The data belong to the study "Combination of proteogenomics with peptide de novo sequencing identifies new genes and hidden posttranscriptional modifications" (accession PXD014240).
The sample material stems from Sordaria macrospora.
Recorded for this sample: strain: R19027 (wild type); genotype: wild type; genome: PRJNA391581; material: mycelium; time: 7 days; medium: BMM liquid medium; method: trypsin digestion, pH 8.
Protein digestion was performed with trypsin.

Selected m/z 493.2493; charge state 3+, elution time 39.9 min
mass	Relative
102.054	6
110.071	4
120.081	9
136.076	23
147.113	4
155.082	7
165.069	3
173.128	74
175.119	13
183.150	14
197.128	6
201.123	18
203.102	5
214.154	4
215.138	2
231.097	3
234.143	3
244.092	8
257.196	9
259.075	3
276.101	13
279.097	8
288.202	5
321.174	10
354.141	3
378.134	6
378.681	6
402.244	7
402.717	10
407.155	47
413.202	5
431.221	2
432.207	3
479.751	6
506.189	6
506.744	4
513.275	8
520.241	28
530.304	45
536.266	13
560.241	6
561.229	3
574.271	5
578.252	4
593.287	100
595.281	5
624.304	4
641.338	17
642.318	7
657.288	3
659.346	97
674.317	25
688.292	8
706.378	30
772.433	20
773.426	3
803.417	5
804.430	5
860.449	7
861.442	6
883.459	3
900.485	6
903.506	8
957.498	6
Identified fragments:
E immonium: 102.054
a2: 173.128
y1: 175.119
int. LT-H2O: 197.128
b2: 201.123
int. TE-CO: 203.102
int. LT: 215.138
int. TE: 231.097
int. M[+15.9949]Q: 276.101
y2: 288.202
y5-H2O 2+: 321.174
int. TEM[+15.9949]: 378.134
y3: 402.244
b4-H2O: 413.202
b4: 431.221
int. TEM[+15.9949]Q: 506.189
y4-NH3: 513.275
y4: 530.304
b5-H2O: 560.241
b5: 578.252
y5-H2O: 641.338
y5-NH3: 642.318
y5: 659.346
b6-H2O: 688.292
y6: 772.433
y7-NH3: 883.459
y7: 900.485
Top candidate: SLTEM[+15.9949]QIEQNLR
P(correct): 99%
Other candidates: none found
Modified residues: oxidation on M5 | Error: +1.2 ppm | Bond coverage: 9 of 11 | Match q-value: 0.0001 | Taxon: Sordaria macrospora | Stretches of unproven order: S1-L2, T3-E4
Apparently also in the isolation window: YDQIPGPLGSQSSK (3+), giving y1 147.113, y2 234.143, b2 279.097, b3 407.155, b4 520.241, y5 536.266, y6 593.287, b6 674.317, y9 860.449, y10 957.498